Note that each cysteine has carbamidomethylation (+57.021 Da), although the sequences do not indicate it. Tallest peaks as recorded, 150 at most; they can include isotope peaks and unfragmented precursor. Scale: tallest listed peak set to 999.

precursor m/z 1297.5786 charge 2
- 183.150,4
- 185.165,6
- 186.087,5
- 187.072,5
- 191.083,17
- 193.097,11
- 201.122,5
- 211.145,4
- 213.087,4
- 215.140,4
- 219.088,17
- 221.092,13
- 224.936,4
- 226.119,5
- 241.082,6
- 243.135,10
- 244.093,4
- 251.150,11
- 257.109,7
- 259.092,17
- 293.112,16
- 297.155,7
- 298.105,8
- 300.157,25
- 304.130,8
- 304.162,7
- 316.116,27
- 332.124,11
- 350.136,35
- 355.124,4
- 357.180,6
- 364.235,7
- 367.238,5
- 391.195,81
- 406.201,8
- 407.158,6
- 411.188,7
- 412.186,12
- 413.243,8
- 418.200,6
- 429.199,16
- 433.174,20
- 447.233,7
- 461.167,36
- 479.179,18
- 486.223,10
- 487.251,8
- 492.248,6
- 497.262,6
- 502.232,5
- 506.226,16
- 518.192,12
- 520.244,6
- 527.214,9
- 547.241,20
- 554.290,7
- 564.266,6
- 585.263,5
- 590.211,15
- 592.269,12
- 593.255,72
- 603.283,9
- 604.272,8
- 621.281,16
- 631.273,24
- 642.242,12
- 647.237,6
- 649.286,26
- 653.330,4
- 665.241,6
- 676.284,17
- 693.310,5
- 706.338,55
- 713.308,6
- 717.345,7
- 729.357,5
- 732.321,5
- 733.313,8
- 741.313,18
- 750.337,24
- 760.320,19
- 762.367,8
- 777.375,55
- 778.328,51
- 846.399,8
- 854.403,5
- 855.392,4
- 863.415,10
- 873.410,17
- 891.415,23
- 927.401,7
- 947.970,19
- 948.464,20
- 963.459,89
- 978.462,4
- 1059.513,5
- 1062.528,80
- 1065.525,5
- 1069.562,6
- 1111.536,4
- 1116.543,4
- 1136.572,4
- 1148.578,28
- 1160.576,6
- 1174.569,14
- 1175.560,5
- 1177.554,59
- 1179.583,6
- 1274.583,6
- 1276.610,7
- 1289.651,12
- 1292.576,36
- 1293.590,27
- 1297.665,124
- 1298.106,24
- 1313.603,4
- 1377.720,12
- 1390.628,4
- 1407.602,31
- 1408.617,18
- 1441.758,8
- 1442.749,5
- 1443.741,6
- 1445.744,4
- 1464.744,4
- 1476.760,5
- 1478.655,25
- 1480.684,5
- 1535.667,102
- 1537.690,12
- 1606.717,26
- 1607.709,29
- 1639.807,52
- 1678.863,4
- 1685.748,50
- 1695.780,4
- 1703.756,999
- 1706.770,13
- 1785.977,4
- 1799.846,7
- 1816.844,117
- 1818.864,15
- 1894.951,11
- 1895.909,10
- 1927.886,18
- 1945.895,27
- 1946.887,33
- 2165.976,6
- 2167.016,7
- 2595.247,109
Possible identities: {"GIEEGYELPAGADDDVWALSDSER": "near certain, 99%"}
Theoretical neutral mass: 2593.1456 Da; Mass error: -1.1 ppm; Protein: Glutamine synthetase 2 (glnA2, A0ABY3Z964); Taxon: Streptomyces rimosus; Order not fixed by the main ion series: G1-E3, E23-R24
Annotated peaks:
183.15  internal LP-CO
187.07  internal EG
193.10  internal GY-CO
211.15  internal LP
215.14  internal IE-CO
221.09  internal GY
226.12  internal PAG
241.08  internal EE-H2O
243.14  internal IE
244.09  internal GAD
259.09  internal EE
293.11  internal YE
297.16  internal PAGA
298.11  internal EEG-H2O
300.16  b3
304.16  y2
316.12  internal EEG
332.12  internal EGY-H2O
350.14  internal EGY
391.20  y3
406.20  internal YEL
411.19  b4-H2O
412.19  internal PAGAD
429.20  b4
479.18  internal EEGY
486.22  b5
506.23  y4
527.21  internal PAGADD
593.26  y5
631.27  b6-H2O
649.29  b6
706.34  y6
750.34  a7
760.32  b7-H2O
777.38  y7
778.33  b7
863.42  a8
873.41  b8-H2O
891.42  b8
963.46  y8
1059.51  b10
1062.53  y9
1177.55  y10
1274.58  y11-H2O
1292.58  y11
1293.59  y11 isotope
1407.60  y12
1408.62  y12 isotope
1478.66  y13
1535.67  y14
1606.72  y15
1607.71  y15 isotope
1685.75  y16-H2O
1703.76  y16
1816.84  y17
1927.89  y18-H2O
1945.90  y18
1946.89  y18 isotope
2165.98  y20

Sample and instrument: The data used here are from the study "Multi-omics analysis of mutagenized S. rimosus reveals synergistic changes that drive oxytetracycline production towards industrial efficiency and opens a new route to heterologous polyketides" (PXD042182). Source organism: Streptomyces rimosus subsp. rimosus. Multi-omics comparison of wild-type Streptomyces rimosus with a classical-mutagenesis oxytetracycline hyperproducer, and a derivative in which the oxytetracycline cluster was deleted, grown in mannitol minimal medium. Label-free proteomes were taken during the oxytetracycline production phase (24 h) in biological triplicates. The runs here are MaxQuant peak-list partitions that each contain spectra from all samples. Sample conditions: material: cells. Digest: trypsin. MS/MS acquired on Q Exactive HF. The peak lists were processed by MaxQuant, which moves fragments of known charge to their 1+ m/z.